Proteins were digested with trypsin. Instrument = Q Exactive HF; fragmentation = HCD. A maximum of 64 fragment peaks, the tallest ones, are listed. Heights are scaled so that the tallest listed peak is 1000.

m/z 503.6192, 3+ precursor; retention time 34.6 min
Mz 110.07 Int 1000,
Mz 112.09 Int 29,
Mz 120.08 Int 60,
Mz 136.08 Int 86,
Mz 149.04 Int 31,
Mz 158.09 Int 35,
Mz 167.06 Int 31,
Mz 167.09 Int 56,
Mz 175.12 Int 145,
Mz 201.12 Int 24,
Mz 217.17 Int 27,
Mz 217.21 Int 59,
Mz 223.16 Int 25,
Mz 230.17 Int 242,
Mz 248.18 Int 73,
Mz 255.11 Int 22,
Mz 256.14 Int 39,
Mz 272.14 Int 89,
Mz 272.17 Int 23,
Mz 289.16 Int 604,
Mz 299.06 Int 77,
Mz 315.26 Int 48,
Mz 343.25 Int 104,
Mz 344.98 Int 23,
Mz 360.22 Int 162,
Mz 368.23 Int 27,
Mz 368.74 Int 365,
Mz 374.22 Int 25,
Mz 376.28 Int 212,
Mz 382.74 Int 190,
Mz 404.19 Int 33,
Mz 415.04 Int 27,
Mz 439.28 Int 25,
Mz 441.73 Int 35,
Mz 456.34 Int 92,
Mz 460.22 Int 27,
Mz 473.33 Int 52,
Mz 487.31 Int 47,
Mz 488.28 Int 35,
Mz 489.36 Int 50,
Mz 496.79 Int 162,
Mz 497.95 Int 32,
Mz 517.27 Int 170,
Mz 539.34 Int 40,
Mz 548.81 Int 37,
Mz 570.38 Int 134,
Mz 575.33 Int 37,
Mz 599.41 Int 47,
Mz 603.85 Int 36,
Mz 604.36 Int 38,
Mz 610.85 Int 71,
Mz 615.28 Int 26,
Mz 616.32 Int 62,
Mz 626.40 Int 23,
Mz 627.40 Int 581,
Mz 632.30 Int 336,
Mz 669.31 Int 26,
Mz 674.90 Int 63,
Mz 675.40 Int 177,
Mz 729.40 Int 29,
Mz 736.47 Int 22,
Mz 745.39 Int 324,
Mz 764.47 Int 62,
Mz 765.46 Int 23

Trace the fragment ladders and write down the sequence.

The precursor sits at m/z 503.6192 with charge 3+, so the neutral mass is 1507.836 Da.

y fragments, read from the C-terminus, starting with one water and one proton (19.018):
y1 175.12: +156.10 = R
y2 289.16: +114.04 = N
y3 404.19: +115.03 = D
y4 517.27: +113.08 = L/I
y5 632.30: +115.03 = D
y6 745.39: +113.09 = L/I
From the last y ion to the whole peptide (MH+): 763.45 = unidentified residues

With a proton (1.007) as the starting point, the b ladder from the N-terminus reads:
b1 343.25: +342.24 = L/I with the terminal +229.16
b2 456.34: +113.09 = L/I
b3 570.38: +114.04 = N
b4 627.40: +57.02 = G

Given the precursor mass, the b ion at 627.40 and the y ion at 745.39 break bonds that are 137.06 apart: H

The assignment is (tmt)-IINGHLDLDNR, and calculation gives its mass as 1507.831 Da. The masses do not tell L from I, so that choice is not read from the ladders.

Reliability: 99%
Labelled peaks: imm H = 110.07 | y2+ = 289.16 | b4+ = 627.40 | y5+ = 632.30 | y6+ = 745.39 | whole tag = 230.17 | b5++ = 382.74 | y4+ = 517.27 | b7++ = 496.79 | y1+ = 175.12 | b3+ = 570.38 | b1+ = 343.25 | b2+ = 456.34 | y2-NH3+ = 272.14 | b9++ = 610.85 | a1+ = 315.26 | a4+ = 599.41 | y7++ = 441.73 | y1-NH3+ = 158.09 | y3+ = 404.19 | precursor-NH3+++ = 497.95 | imm R-NH3 = 112.09 | y5-NH3+ = 615.28 | b6++ = 439.28 | b5-NH3++ = 374.22